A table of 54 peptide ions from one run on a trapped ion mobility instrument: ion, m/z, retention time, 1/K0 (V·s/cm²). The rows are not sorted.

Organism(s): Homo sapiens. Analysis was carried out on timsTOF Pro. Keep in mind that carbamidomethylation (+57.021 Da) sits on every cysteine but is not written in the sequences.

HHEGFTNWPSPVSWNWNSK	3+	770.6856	69.4	0.890
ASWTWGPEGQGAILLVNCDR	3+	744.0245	84.0	0.990
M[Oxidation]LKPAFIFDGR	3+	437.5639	54.8	0.791
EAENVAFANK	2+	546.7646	27.7	0.839
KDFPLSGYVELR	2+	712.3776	61.7	1.005
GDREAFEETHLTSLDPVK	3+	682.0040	52.3	0.926
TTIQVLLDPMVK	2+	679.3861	77.9	0.981
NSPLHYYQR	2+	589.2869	25.8	0.920
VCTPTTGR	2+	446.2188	16.0	0.786
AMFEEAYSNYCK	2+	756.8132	48.9	1.003
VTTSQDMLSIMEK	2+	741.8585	61.8	1.002
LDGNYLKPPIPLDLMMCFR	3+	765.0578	101.4	0.905
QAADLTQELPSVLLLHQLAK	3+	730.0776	90.5	0.985
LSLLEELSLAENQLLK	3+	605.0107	108.0	0.907
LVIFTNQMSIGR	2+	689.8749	68.1	0.979
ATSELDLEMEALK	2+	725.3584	66.2	1.006
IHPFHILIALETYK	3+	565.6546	72.2	0.855
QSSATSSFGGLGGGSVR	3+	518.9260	41.9	0.867
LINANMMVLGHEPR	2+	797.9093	54.6	1.132
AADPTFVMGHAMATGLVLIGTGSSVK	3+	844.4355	92.5	1.005
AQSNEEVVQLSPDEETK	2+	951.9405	43.2	1.121
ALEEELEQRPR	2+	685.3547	33.7	0.990
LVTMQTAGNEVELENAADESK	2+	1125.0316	56.8	1.212
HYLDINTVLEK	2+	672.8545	56.2	0.995
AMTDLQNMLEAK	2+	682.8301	64.5	0.985
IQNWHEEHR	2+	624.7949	10.1	0.919
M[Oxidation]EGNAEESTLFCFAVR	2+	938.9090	73.7	1.113
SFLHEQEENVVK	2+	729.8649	36.5	1.015
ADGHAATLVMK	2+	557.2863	24.6	0.882
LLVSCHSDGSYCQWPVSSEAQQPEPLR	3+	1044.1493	62.6	1.045
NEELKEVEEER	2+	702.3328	28.4	0.963
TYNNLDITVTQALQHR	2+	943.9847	61.2	1.198
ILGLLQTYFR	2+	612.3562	84.5	0.946
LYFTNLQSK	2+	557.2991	48.1	0.895
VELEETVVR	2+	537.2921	42.3	0.858
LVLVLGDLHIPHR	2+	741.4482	68.4	1.068
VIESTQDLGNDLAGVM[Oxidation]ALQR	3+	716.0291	69.2	0.979
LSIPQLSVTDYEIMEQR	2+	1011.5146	86.2	1.180
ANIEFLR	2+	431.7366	44.8	0.780
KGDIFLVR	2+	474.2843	39.2	0.837
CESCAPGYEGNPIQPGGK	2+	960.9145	38.7	1.104
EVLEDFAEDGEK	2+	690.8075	50.1	0.942
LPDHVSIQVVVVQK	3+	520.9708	56.5	0.807
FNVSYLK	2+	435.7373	45.7	0.794
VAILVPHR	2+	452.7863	34.7	0.822
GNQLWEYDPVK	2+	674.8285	60.6	0.957
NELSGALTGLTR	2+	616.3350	56.5	0.917
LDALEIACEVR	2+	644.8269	66.3	0.918
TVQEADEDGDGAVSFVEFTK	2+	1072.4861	67.4	1.187
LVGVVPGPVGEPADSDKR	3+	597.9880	46.6	0.878
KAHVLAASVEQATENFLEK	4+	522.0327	61.1	0.870
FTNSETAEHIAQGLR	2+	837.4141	43.0	1.137
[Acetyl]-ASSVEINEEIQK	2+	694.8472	51.6	0.995
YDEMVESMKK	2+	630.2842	28.4	0.912